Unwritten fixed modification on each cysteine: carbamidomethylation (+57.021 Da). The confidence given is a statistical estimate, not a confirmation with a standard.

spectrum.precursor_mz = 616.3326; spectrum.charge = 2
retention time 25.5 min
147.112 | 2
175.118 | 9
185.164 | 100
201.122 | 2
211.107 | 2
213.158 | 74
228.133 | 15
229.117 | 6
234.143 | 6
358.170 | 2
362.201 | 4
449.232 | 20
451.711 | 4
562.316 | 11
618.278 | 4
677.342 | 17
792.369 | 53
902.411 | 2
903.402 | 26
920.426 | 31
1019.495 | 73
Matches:
1. VIVQDDLSQSK (near certain)
Modified residues: none | Formula: C52H90N14O20 | Monoisotopic mass: 1230.6456 Da | Error: +4.1 ppm | Intensity explained: 96% | Cleavages seen: 9 of 10 | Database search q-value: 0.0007 | Residues whose order the peaks leave open: V1-I2
Assignments: 147.11 y1, 234.14 y2, 362.20 y3, 449.23 y4, 562.32 y5, 677.34 y6, 792.37 y7, 920.43 y8, 1019.50 y9, 213.16 b2, 902.41 y8-18, 903.40 y8-17, 451.71 y8-18^2, 185.16 a2, 201.12 internal LS, 228.13 internal VQ, 229.12 internal DL

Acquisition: Protease used: trypsin. MS/MS acquired on Q Exactive.